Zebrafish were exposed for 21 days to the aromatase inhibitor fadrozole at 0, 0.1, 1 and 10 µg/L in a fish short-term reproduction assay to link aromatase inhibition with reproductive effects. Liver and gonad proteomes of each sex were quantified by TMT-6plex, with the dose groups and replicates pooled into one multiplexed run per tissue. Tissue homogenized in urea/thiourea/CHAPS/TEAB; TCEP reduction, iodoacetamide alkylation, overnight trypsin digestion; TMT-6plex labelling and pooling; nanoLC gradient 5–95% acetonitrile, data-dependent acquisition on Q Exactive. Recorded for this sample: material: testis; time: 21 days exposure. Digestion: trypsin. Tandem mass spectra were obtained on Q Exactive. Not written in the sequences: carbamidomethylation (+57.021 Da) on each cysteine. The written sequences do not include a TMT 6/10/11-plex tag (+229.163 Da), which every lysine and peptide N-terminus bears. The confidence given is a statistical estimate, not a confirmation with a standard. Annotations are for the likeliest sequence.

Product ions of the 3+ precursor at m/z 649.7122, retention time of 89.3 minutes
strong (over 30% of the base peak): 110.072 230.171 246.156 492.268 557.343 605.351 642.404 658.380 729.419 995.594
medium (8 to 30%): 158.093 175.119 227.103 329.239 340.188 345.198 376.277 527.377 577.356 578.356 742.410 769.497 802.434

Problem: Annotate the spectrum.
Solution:
- 110.072: imm H
- 158.093: y1-NH3
- 175.119: y1
- 227.103: int. PE
- 230.171: cleaved tag
- 340.188: int. PEI
- 345.198: b1
- 492.268: b2
- 557.343: y5
- 577.356: a3
- 605.351: b3
- 742.410: b4
- 769.497: y7
- 995.594: y9

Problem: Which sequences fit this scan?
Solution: DFLHLPPEIVPATLR, very strong, 99%

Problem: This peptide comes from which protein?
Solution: Ribosomal protein S10 (rps10, Q7T1J9), residues 81 to 95.

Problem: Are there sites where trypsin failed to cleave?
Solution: Missed cleavages: none.

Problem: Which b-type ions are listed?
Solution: b1, b2, b3 and b4.